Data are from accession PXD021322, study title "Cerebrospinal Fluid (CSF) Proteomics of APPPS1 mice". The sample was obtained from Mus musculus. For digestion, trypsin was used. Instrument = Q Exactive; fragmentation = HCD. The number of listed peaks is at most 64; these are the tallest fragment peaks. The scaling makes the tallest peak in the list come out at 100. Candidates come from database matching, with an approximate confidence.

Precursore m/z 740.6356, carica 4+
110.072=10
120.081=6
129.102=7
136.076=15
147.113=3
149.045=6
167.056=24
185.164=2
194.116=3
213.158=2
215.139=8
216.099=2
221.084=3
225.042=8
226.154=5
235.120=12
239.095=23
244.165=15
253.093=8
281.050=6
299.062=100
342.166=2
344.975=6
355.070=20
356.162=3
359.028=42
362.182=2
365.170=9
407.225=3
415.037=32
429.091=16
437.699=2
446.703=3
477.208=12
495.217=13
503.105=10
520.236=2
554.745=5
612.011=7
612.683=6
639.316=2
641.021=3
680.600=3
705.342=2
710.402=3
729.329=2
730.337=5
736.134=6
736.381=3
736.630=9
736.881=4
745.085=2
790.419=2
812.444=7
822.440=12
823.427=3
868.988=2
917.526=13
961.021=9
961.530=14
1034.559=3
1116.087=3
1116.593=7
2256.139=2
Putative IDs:
* ELHDPHYFSPIGFPHKRPHFLYPK - high
Share of listed intensity explained: 39%
Bond coverage: 11 of 23
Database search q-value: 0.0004
From protein: Clusterin (Clu, Q06890)
Protein's organism: Mus musculus
Peak assignments:
m/z 110.072: H immonium
m/z 120.081: F immonium
m/z 129.102: y1-H2O
m/z 136.076: Y immonium
m/z 147.113: y1
m/z 215.139: a2
m/z 226.154: y2-H2O
m/z 244.165: y2
m/z 356.162: b6-H2O++
m/z 362.182: b3-H2O
m/z 365.170: b6++
m/z 407.225: y3
m/z 437.699: b7-H2O++
m/z 446.703: b7++
m/z 477.208: b4-H2O
m/z 495.217: b4
m/z 520.236: b8++
m/z 554.745: b9-H2O++
m/z 612.011: y15+++
m/z 641.021: y16+++
m/z 710.402: y11++
m/z 729.329: b6
m/z 736.134: prec-H2O++++
m/z 736.381: prec-NH3++++
m/z 736.630: prec-NH3++++ M+1
m/z 736.881: prec-NH3++++ M+2
m/z 812.444: y13++
m/z 822.440: y20+++
m/z 868.988: y14++
m/z 917.526: y15++
m/z 961.021: y16++
m/z 961.530: y16++ M+1
m/z 1034.559: y17++
m/z 1116.087: y18++
m/z 1116.593: y18++ M+1